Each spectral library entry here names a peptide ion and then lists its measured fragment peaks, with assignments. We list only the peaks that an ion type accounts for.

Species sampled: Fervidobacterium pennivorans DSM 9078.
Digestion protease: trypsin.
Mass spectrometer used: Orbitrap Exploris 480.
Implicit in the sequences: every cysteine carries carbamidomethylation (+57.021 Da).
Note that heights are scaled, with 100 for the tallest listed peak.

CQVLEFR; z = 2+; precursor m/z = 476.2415
120.0810	49	F immonium
133.0433	58	a1
158.0932	12	y1-NH3
175.1194	46	y1
272.0710	15	b2-NH3
289.0975	61	b2
322.1876	55	y2
451.2307	33	y3
467.2358	10	parent-H2O++
564.3154	72	y4
663.3831	100	y5
774.4139	43	y6-NH3
791.4374	15	y6
Confidence: 99%

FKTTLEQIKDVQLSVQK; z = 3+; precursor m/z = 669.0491
120.0808	18	F immonium
129.1022	100	y1-H2O
130.0865	5	y1-NH3
147.1128	9	y1
185.0925	2	internal TT-H2O
197.1284	2	internal TL-H2O
203.1039	2	internal TT
215.1389	4	internal TL
228.1345	3	internal VQ
243.1333	2	internal LE
257.1604	5	y2-H2O
258.1087	2	internal EQ
258.1428	9	y2-NH3
275.1717	7	y2
276.1710	13	b2
371.1924	2	internal LEQ
374.2402	3	y3
377.2203	2	b3
461.2720	5	y4
574.3615	4	y5
620.0259	3	y16+++
620.3589	4	y16+++ isotope
663.0450	2	parent-H2O+++
702.4120	4	y6
707.8950	3	y12++
764.4432	3	y13++
801.4850	4	y7
807.4417	2	b14-H2O++
814.9628	7	y14++
848.4627	3	b7
856.4820	4	y15-H2O++
856.9825	5	b15-H2O++
865.4891	22	y15++
898.5010	4	y8-H2O
916.5099	10	y8
1044.6051	10	y9
1157.6813	4	y10
1285.7448	2	y11
1414.7882	2	y12
Confidence: 99%

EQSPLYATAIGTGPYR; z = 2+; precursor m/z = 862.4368
136.0756	27	Y immonium
175.1190	27	y1
183.1493	37	internal PL-CO
185.0915	10	internal SP
207.1123	11	internal YA-CO
211.1434	31	internal PL
226.1183	7	internal ATA-H2O
230.1135	25	a2
235.1067	10	internal YA
240.0977	48	b2-H2O
241.0798	7	b2-NH3
244.1300	8	internal ATA
258.1076	20	b2
280.1628	9	internal SPL-H2O
298.1765	17	internal SPL
327.1298	18	b3-H2O
374.2062	12	internal PLY
424.1822	17	b4-H2O
492.2544	12	y4
537.2645	16	b5-H2O
593.3050	9	y5
650.3243	57	y6
690.3638	11	y13++
700.3309	8	b6-H2O
763.4109	35	y7
834.4479	41	y8
917.4766	9	y9-H2O
935.4931	71	y9
1006.5319	100	y10
1169.5947	79	y11
1282.6663	16	y12
1379.7307	75	y13
1466.7596	33	y14
Confidence: 99%

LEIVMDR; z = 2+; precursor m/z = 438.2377
158.0929	11	y1-NH3
175.1194	70	y1
215.1396	91	a2
243.1344	63	b2
273.1198	10	y2-NH3
290.1468	5	y2
404.1612	10	y3-NH3
421.1870	30	y3
520.2567	54	y4
633.3401	100	y5
744.3738	9	y6-H2O
762.3824	38	y6
Confidence: 99%

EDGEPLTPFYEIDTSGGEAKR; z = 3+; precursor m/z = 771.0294
120.0807	32	F immonium
136.0758	33	Y immonium
175.1191	38	y1
227.0674	40	b2-H2O
245.0773	24	b2
284.0883	22	b3-H2O
302.0982	26	b3
312.1918	60	internal PLT
413.1292	15	b4-H2O
537.2324	27	internal PFYE
617.3375	23	y6
663.3193	18	y12++
704.3644	24	y7
785.3800	79	y14++
785.8825	100	y14++ isotope
805.4099	53	y8
835.9037	51	y15++
920.4413	70	y9
940.9698	38	y17++
1025.5024	19	y19-NH3++
1033.5236	42	y10
1162.5603	40	y11
1325.6320	34	y12
1569.7449	71	y14
Confidence: 99%